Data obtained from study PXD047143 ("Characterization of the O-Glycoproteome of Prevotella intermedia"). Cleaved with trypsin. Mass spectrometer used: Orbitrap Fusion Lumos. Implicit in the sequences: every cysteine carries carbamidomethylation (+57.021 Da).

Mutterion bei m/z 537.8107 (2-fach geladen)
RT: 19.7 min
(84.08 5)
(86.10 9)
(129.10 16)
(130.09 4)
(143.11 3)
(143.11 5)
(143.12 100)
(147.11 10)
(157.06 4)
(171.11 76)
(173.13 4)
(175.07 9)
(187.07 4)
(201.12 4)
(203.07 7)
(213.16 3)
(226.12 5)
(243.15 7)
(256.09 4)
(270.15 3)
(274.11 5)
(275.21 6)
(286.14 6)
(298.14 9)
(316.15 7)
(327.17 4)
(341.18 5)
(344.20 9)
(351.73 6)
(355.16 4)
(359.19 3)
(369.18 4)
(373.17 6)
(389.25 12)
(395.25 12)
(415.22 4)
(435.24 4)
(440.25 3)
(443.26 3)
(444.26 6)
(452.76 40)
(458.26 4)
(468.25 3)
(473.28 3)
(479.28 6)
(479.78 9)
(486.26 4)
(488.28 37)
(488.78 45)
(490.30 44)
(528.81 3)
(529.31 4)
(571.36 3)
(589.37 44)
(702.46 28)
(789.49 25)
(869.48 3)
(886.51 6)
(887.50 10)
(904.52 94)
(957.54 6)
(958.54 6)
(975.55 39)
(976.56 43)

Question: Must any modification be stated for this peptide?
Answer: Yes, it bears deamidation on N3.

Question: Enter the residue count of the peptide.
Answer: It has 10 residues.

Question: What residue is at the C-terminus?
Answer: Lysine, symbol K.

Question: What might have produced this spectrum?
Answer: VAN[Deamidated]SIVTNKK
Confidence: 99%
Other contenders: none close

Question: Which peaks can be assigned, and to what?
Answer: 143.12: a2, 904.52: y8, 171.11: b2, 488.78: y9++ isotope, 490.30: y4, 589.37: y5, 976.56: y9 isotope, 452.76: y8++, 975.55: y9, 488.28: y9++, 702.46: y6, 789.49: y7, 129.10: y1-H2O, 389.25: y3, 395.25: y7++, 887.50: y8-NH3, 147.11: y1, 298.14: internal N[Deamidated]SI-H2O, 344.20: internal TNK, 175.07: internal N[Deamidated]S-CO, 86.10: imm L/I, 316.15: internal N[Deamidated]SI, 243.15: internal NK, 203.07: internal N[Deamidated]S, 351.73: y6++, 958.54: y9-H2O isotope, 479.28: y9-H2O++, 957.54: y9-H2O, 275.21: y2, 373.17: b4, 286.14: b3, 886.51: y8-H2O, 274.11: internal AN[Deamidated]S, 84.08: imm K-NH3, 201.12: internal SI, 130.09: y1-NH3, 415.22: internal N[Deamidated]SIV, 187.07: internal AN[Deamidated], 458.26: a5, 173.13: internal SI-CO, 256.09: internal AN[Deamidated]S-H2O, 355.16: b4-H2O, 529.31: prec-H2O++ isotope, 486.26: b5, 473.28: y4-NH3, 468.25: b5-H2O, 443.26: internal VTNK, 213.16: internal IV, 571.36: y5-H2O, 528.81: prec-H2O++